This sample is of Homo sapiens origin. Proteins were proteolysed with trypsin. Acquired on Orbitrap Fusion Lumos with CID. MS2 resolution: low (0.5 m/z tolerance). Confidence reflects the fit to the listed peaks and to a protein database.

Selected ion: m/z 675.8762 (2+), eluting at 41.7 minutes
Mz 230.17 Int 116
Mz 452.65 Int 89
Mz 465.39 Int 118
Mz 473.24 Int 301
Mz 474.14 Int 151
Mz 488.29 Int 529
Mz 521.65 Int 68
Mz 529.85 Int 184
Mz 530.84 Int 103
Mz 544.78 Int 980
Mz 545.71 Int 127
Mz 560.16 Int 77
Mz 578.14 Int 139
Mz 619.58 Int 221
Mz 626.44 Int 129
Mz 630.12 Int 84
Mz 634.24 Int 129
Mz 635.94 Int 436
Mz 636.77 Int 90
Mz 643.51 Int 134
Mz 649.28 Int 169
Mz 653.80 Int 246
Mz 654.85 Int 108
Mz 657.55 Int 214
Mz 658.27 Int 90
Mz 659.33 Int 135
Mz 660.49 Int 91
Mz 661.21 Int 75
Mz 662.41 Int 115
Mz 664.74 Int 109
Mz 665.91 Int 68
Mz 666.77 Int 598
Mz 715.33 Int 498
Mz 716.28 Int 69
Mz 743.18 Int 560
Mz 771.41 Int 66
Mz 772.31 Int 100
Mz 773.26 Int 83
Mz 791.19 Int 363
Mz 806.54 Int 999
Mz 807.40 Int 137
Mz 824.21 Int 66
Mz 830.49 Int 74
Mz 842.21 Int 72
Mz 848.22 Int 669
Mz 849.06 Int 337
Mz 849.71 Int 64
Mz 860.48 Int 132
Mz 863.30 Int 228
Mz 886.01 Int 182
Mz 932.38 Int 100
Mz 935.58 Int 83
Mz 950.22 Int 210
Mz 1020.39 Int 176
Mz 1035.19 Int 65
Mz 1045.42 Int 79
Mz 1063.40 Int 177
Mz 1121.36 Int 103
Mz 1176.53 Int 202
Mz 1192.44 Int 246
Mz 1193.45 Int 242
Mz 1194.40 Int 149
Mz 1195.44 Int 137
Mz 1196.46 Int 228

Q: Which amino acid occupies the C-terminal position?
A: Residue: arginine (R).

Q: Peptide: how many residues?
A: Its length is 9 residues.

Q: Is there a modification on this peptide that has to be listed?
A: Yep: a TMT 6/10/11-plex tag on the N-terminus and carbamidomethylation on C2.

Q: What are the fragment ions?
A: prec-H2O^2 (666.77) | y4 (488.29) | b5 (863.30) | b6 (950.22) | b8 (1176.53) | b7 (1063.40) | y8 (1020.39) | a4 (649.28) | b3 (578.14) | y7 (860.48) | b6-H2O (932.38) | b7-H2O (1045.42) | b3-H2O (560.16)

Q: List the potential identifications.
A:
#1 (tmt)-TC(cam)SVWSLLR, confident

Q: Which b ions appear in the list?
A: b3, b5, b6, b7 and b8.

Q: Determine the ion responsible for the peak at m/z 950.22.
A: For m/z 950.22, the assignment is b6: the first 6 residues (TCSVWS), charge 1+.

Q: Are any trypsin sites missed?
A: No missed sites.